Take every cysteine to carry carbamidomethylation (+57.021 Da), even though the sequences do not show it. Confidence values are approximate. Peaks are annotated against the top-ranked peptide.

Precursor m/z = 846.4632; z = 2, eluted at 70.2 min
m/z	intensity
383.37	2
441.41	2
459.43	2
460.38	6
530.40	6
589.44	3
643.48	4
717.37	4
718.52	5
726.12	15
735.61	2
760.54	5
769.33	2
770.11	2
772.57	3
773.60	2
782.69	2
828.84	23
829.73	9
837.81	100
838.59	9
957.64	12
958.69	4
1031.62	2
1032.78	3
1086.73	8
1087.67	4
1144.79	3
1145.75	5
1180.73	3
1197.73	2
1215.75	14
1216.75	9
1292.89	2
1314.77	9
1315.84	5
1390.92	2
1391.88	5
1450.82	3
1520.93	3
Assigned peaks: y3 (383.37) | b4-H2O (459.43) | b4-NH3 (460.38) | y4 (530.40) | b5-NH3 (589.44) | y5 (643.48) | b6-NH3 (718.52) | y12++ (726.12) | y6 (772.57) | y6 M+1 (773.60) | y13++ (782.69) | p-H2O++ (837.81) | y8 (957.64) | y8 M+1 (958.69) | b9-H2O (1031.62) | y9 (1086.73) | y9 M+1 (1087.67) | b10-H2O (1144.79) | b10-NH3 (1145.75) | y10-H2O (1197.73) | y10 (1215.75) | y10 M+1 (1216.75) | b11-NH3 (1292.89) | y11 (1314.77) | y11 M+1 (1315.84) | b12-H2O (1390.92) | b12-NH3 (1391.88) | y12 (1450.82) | b13-NH3 (1520.93)
Best candidate: QIK(+8)VEEGQEIFVEK(+8)
Estimated probability: 99%
Modifications: a heavy SILAC label on K3 and a heavy SILAC label on K14
Elemental formula: C63[13C]12H122N14[15N]4O25
Mass error: +0.4 ppm
Share of listed intensity explained: 79%
Bond coverage: 10 of 13
Protein's organism: Staphylococcus aureus
Order taken from the database: G7-Q8, V12-K14

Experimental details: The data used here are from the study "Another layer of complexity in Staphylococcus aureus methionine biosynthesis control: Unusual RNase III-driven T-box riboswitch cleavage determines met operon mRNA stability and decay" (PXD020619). Material from Staphylococcus aureus subsp. aureus str. Newman was analysed. For digestion, trypsin was used. Ions fragmented via CID. Fragment tolerance: 0.5 m/z.